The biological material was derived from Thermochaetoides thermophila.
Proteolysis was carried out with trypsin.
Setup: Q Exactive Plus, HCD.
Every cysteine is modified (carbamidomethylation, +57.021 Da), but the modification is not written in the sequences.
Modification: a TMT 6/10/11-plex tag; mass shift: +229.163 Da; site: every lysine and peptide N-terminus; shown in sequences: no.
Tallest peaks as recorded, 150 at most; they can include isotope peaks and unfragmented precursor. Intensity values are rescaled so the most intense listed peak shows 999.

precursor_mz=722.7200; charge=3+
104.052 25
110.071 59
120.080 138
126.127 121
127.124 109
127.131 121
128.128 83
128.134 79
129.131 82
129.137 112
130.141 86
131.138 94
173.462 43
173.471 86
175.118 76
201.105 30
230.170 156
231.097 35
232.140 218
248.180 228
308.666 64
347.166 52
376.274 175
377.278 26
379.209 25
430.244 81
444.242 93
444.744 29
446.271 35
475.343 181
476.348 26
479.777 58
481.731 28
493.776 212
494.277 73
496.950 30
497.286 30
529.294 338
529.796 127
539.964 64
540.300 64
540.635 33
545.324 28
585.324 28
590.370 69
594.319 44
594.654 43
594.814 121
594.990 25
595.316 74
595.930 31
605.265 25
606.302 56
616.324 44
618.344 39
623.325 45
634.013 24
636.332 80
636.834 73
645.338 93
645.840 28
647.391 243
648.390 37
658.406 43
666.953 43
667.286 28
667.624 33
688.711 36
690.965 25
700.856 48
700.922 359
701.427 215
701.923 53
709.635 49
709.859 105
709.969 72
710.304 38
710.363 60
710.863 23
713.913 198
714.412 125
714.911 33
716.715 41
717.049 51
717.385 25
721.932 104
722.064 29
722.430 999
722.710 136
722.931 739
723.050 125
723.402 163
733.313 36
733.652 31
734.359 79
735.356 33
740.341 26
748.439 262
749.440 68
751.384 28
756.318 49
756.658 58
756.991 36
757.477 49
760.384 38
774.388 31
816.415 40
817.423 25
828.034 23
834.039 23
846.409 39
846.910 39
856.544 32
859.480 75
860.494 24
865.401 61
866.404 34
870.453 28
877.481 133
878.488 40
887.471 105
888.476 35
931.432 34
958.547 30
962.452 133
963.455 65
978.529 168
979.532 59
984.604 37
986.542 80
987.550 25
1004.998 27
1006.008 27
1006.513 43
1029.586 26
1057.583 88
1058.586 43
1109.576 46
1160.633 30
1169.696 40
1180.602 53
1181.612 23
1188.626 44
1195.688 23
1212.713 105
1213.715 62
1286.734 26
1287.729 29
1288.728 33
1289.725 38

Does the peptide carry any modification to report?
None.

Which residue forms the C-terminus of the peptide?
Lysine (K).

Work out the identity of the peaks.
y1 376.27, y2 475.34, y3 590.37, y4 647.39, y5 748.44, y6 877.48, y7 978.53, y8 1109.58, y9 1180.60, b3 616.32, b3^2+ 308.67, b5 774.39, b6 887.47, b6^2+ 444.24, b7 986.54, b7^2+ 493.78, b8 1057.58, b8^2+ 529.29, b9 1188.63, b9^2+ 594.81, b10^2+ 645.34, b11^2+ 709.86, b12^2+ 760.38, b14^2+ 846.41, b6-17 870.45, b10-18^2+ 636.33, b11-18^2+ 700.86, b12-18^2+ 751.38, a6 859.48, a7 958.55, a8 1029.59, a9 1160.63, precursor-18^3+ 716.72, internal-TE 231.10, imm. M 104.05, tag ion 230.17, reporter 126.13, reporter 127.12, reporter 127.13, reporter 128.13, reporter 128.13, reporter 129.13, reporter 129.14, reporter 130.14, reporter 131.14, y1 M+1 377.28, b6^2+ M+1 444.74, y2 M+1 476.35, b7^2+ M+1 494.28, b8^2+ M+1 529.80, b9^2+ M+1 595.32, b10-18^2+ M+1 636.83, b10^2+ M+1 645.84, y4 M+1 648.39, b11^2+ M+1 710.36, b11^2+ M+2 710.86, precursor-18^3+ M+1 717.05, precursor-18^3+ M+2 717.39, y5 M+1 749.44, b14^2+ M+1 846.91, y6 M+1 878.49, b6 M+1 888.48, y7 M+1 979.53, b7 M+1 987.55, b8 M+1 1058.59, y9 M+1 1181.61

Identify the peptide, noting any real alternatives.
RDDGTIVAMTETGDVK
Est. probability: 99%

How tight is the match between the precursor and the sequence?
The m/z should be 722.7207 in theory, so the error is -1.0 ppm.

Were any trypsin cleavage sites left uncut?
n = 1; after R1.